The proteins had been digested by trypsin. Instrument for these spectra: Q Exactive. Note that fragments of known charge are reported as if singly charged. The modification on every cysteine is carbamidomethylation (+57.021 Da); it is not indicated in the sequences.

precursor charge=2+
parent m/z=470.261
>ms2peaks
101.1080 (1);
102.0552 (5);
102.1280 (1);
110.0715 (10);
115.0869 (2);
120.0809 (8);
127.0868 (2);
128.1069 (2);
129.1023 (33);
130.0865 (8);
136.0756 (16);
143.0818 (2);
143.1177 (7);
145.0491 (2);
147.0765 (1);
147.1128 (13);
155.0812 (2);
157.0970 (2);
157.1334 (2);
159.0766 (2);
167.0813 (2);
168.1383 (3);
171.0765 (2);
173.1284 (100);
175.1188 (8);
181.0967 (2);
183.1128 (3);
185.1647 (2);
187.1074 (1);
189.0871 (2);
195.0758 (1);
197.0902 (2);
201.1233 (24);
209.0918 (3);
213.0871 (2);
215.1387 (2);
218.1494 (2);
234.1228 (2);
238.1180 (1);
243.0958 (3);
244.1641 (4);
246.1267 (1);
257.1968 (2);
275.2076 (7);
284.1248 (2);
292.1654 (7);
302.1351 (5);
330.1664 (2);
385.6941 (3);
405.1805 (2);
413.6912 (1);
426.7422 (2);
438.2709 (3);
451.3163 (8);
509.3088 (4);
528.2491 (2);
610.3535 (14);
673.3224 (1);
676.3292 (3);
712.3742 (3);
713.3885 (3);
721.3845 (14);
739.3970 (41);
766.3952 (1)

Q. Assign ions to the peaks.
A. 147.1128 = y(1) +K, 275.2076 = y(2) +K, 438.2709 = y(3) +Y, 509.3088 = y(4) +A, 610.3535 = y(5) +T, 739.3970 = y(6) +E, 426.7422 = y(7) 2+ +I, 201.1233 = b(2) +SI, 330.1664 = b(3) +E, 129.1023 = y(1)-H2O, 130.0865 = y(1)-NH3, 257.1968 = y(2)-H2O, 721.3845 = y(6)-H2O, 183.1128 = b(2)-H2O, 173.1284 = a(2), 284.1248 = internal-ETA-H2O, 292.1654 = internal-YK, 302.1351 = internal-ETA, 101.1080 = K immonium, 102.0552 = E immonium, 136.0756 = Y immonium

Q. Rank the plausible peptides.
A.
#1 SIETAYKK (high)

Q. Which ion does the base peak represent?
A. The peak at m/z 173.1284 comes from a(2), that is, the first 2 residues (SI), charge 1+, minus CO.